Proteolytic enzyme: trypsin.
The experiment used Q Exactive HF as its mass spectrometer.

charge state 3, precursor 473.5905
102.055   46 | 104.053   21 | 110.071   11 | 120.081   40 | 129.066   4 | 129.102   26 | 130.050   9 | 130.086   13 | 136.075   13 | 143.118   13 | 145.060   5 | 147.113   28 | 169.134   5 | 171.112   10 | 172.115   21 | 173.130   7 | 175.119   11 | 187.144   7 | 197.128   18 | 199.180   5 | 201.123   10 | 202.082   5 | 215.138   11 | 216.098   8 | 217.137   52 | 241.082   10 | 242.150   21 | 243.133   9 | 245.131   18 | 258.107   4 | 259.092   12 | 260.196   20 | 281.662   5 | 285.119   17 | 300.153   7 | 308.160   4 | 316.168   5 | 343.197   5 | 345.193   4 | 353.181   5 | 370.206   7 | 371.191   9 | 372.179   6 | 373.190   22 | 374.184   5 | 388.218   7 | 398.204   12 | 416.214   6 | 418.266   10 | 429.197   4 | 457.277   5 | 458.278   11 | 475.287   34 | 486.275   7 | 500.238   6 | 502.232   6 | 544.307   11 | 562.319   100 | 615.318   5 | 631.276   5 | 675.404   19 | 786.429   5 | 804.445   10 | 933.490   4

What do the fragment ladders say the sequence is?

The precursor's neutral mass is 1417.750 Da, given m/z 473.5905 and charge 3+.

With water plus a proton (19.018) as the starting point, the y ladder from the C-terminus reads:
y1 147.113: +128.095 = K
y2 260.196: +113.083 = L/I
y4 418.266: +158.070 = tentatively A + S, or G + T, order unknown
y5 475.287: +57.021 = G
y6 562.319: +87.032 = S
y7 675.404: +113.085 = L/I
y8 804.445: +129.041 = E
y9 933.490: +129.045 = E
MH+ - last y ion: 485.27 = a stretch of undetermined residues

Here is the b series, read from the N-terminus and starting from a proton (1.007):
b2 245.131: +244.124 = tentatively F + P, or L/I + M, order unknown
b3 316.168: +71.037 = A
b4 373.190: +57.022 = G
b5 486.275: +113.085 = L/I
b6 615.318: +129.043 = E

Result: [244.124 Da]AGLEELSG[158.070 Da]LK, incomplete where a mass is shown. L stands for leucine or isoleucine, which have the same mass.

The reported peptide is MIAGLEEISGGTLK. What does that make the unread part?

244.124 = MI (calculated 244.125)
158.070 = GT (calculated 158.069)
Calculated mass 1417.749 Da; observed 1417.750 Da.

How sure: 99%
Fragment matches: 102.055 imm. E, 104.053 imm. M, 129.066 internal-AG, 129.102 y1-H2O, 130.086 y1-NH3, 143.118 internal-GL-CO, 145.060 internal-SG, 147.113 y1, 171.112 internal-GL, 187.144 internal-TL-CO, 197.128 internal-TL-H2O, 201.123 y4-NH3^2, 202.082 internal-SGG, 215.138 internal-TL, 216.098 internal-GGT, 217.137 a2, 241.082 internal-EE-H2O, 242.150 internal-IAG, 243.133 internal-LE, 245.131 b2, 259.092 internal-EE, 260.196 y2, 281.662 y6^2, 300.153 internal-GLE, 316.168 b3, 345.193 a4, 371.191 internal-AGLE, 372.179 internal-LEE, 373.190 b4, 418.266 y4, 429.197 internal-GLEE, 457.277 y5-H2O, 458.278 a5, 475.287 y5, 486.275 b5, 544.307 y6-H2O, 562.319 y6, 615.318 b6, 675.404 y7, 786.429 y8-H2O, 804.445 y8, 933.490 y9